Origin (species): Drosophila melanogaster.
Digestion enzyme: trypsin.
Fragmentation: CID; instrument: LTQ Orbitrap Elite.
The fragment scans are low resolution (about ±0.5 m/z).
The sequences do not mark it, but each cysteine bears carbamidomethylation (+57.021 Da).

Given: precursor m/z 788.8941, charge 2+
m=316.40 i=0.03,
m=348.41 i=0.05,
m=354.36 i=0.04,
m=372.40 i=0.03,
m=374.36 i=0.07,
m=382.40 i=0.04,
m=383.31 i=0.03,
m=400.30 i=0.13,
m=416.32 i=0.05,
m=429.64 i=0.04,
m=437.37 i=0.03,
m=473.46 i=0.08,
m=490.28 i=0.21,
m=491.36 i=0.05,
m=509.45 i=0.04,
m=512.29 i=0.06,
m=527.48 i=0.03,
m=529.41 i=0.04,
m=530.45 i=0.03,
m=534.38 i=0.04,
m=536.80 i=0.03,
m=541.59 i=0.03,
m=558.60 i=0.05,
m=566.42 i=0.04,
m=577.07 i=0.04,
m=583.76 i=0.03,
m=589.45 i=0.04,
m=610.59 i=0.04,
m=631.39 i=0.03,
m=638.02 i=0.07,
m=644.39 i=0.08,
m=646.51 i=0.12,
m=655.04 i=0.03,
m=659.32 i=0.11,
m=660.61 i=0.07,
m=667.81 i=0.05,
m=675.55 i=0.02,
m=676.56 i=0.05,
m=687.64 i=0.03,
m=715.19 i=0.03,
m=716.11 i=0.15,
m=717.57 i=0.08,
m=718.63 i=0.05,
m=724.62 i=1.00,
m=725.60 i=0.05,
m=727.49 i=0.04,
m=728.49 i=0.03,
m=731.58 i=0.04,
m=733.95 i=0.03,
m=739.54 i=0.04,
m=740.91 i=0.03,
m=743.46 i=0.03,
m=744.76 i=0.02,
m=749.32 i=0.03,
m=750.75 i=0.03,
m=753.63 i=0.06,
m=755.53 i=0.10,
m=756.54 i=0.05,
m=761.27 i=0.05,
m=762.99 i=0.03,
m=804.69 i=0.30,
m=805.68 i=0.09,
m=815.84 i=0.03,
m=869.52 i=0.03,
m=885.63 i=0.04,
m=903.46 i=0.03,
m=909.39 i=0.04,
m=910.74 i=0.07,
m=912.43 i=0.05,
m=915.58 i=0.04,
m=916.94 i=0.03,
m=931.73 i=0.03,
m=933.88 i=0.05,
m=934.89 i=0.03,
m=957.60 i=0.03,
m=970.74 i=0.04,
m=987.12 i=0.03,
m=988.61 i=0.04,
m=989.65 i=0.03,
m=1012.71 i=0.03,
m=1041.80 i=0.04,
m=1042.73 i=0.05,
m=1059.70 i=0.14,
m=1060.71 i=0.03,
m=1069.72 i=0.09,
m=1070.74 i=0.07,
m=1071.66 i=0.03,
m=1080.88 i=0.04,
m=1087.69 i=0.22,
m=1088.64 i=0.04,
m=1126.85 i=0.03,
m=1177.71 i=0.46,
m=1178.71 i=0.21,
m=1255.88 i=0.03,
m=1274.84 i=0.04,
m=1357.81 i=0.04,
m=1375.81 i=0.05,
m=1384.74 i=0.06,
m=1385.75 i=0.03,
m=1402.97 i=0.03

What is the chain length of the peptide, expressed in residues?
Residues: 14.

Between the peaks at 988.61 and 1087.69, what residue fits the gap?
The residue mass of valine (V) is 99.07, which matches the gap of 99.08.

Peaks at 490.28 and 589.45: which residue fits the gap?
The difference is 99.17, which corresponds to valine (V), residue mass 99.07.

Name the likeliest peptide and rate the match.
ENRPFESAGVPAFR
Estimated probability: 0.99

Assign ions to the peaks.
490.28 y4
589.45 y5 +V
646.51 y6 +G
717.57 y7 +A
804.69 y8 +S
1177.71 y11 +PFE
724.62 y13^2+ +NR
400.30 b3 +ENR
644.39 b5 +PF
988.61 b9
1087.69 b10 +V
473.46 y4-17
915.58 y9-18
755.53 b6-18
1069.72 b10-18
1384.74 b13-18
372.40 a3
1059.70 a10
491.36 y4 isotope
718.63 y7 isotope
805.68 y8 isotope
1070.74 b10-18 isotope
1088.64 b10 isotope
1178.71 y11 isotope